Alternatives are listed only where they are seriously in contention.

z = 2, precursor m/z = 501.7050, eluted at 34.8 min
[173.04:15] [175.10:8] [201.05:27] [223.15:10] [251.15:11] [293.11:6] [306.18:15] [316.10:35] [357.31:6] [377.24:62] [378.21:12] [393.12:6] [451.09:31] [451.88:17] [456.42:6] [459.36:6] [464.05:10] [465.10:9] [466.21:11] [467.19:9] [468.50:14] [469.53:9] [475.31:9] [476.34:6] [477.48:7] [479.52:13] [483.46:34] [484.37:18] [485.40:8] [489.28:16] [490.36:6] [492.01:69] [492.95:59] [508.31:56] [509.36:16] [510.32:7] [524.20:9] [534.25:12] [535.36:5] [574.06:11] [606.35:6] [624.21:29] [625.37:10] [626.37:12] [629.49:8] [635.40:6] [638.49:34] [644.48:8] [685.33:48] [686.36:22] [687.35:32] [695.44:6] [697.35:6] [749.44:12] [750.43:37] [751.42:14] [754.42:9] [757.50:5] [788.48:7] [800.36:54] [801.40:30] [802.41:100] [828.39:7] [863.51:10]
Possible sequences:
1. AEDYM(+15.99)AMR (confident, 99%)
Modifications: oxidation on M5 | Elemental formula: C40H63N11O15S2 | Theoretical neutral mass: 1001.3947 Da | Backbone bonds with an ion: 7 of 7 | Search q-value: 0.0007 | Organism: Butyrivibrio fibrisolvens | Observed mass: 1001.395 Da | Order not shown by the fragments: none
What each peak is: 173.04 = a(2), 175.10 = y(1), 201.05 = b(2), 306.18 = y(2), 316.10 = b(3), 377.24 = y(3), 378.21 = y(3) isotope, 466.21 = y(7)++, 524.20 = y(4), 626.37 = b(5), 687.35 = y(5), 697.35 = b(6), 802.41 = y(6), 828.39 = b(7)

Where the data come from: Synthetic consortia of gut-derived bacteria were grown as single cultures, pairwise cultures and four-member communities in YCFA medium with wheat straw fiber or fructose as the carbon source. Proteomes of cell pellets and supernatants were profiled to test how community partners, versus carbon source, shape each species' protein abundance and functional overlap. Digestion: trypsin. Fragmentation: CID. Fragment tolerance: 0.5 m/z.